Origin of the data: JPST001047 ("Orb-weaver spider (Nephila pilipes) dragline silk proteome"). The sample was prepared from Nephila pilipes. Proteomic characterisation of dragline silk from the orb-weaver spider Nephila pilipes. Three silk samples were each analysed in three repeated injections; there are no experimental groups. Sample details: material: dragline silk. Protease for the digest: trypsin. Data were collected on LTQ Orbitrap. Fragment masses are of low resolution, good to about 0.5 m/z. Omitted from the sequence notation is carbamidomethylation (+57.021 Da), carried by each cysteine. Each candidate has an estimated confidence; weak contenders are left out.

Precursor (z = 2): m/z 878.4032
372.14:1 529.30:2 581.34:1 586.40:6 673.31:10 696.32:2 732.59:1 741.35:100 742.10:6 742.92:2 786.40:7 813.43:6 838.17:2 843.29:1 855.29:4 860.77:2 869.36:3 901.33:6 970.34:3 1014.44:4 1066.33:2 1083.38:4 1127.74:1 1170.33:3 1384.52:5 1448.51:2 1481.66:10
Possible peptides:
#1 CNPPCILDISGPCPR: 0.99
PTMs: only the fixed ones | Chemical formula: C72H118N22O23S3 | Monoisotopic mass: 1754.7902 Da | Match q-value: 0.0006 | Protein match: Spider silk-constituting element SpiCE-NMa2A1 (SpiCE-NMa2A1, A0A8X6UPN3) | Species: Nephila pilipes | Order taken from the database: C1-N2, P4-I6, P12-R15
Annotated peaks: y4 529.30; y5 586.40; y6 673.31; y7 786.40; y8 901.33; y9 1014.44; y12 1384.52; y13 1481.66; y13 2+ 741.35; b3 372.14; b7 855.29; b8 970.34; b9 1083.38; b10 1170.33; b7-NH3 838.17; b9-NH3 1066.33; prec-H2O 2+ 869.36